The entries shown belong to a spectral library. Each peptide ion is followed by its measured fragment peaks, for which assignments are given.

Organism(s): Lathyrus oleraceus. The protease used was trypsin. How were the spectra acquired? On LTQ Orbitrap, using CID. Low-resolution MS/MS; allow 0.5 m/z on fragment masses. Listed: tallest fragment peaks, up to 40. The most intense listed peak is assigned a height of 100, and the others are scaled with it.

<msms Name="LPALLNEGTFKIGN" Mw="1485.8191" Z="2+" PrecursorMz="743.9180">
<mass>282.11 367.25 395.27 414.32 431.16 480.30 508.39 578.42 592.85 635.53 640.61 649.53 677.78 678.67 679.45 687.31 687.98 719.35 722.16 725.52 726.66 727.55 729.31 734.75 735.40 736.18 791.44 825.45 865.32 892.36 962.45 979.36 1038.45 1039.44 1056.44 1092.53 1184.55 1185.60 1205.59 1297.64</mass>
<relInt>16.9 14.6 25.0 15.5 22.6 16.2 21.4 19.1 17.5 22.7 43.0 92.1 43.2 19.4 14.6 32.8 15.5 19.6 21.9 18.1 86.3 13.3 28.7 76.0 100.0 27.7 14.4 21.0 17.4 15.2 15.5 57.0 22.1 29.3 43.3 25.5 69.2 23.7 15.2 21.0</relInt>
<ann>"b3" "a4" "b4" "" "y4" "a5" "b5" "y5" "b11^2" "" "" "b12^2" "b13^2" "" "" "y13^2" "" "y7-17" "" "" "" "" "" "p-18^2" "" "" "" "" "y8" "b9-17" "y9-17" "y9" "b10-18" "b10-17" "b10" "y10" "b11" "b11+i" "y11" "b12"</ann>
</msms>
Assignment confidence: high

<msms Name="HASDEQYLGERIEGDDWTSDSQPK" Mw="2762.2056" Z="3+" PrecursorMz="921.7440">
<mass>459.28 756.10 765.10 842.08 851.13 899.71 904.42 908.66 909.81 910.67 948.44 949.43 1001.67 1048.68 1063.38 1064.46 1104.46 1112.66 1144.27 1145.23 1153.27 1154.17 1168.27 1177.26 1178.18 1234.88 1235.56 1236.46 1251.77 1252.51 1260.81 1261.68 1269.28 1270.10 1275.81 1276.73 1278.32 1279.21 1313.84 1314.70</mass>
<relInt>19.3 6.2 13.9 11.9 29.3 17.5 7.5 37.4 29.4 22.1 21.4 9.1 6.0 7.0 18.3 8.5 5.5 7.1 20.4 6.8 49.4 14.6 8.2 25.5 9.2 18.3 14.7 6.6 14.0 7.1 28.1 9.4 22.3 9.4 18.0 7.6 100.0 40.3 31.6 12.5</relInt>
<ann>"y4" "b13-18^2" "b13^2" "b15-18^2" "b15^2" "" "" "b16^2" "" "" "y8" "y8+i" "" "y18^2" "y9" "y9+i" "" "" "b20-18^2" "" "b20^2" "" "y20-18^2" "y20^2" "" "y21^2" "y11" "y11+i" "b22-18^2" "" "b22^2" "" "y22-18^2" "" "" "" "y22^2" "" "y23^2" ""</ann>
</msms>
Assignment confidence: high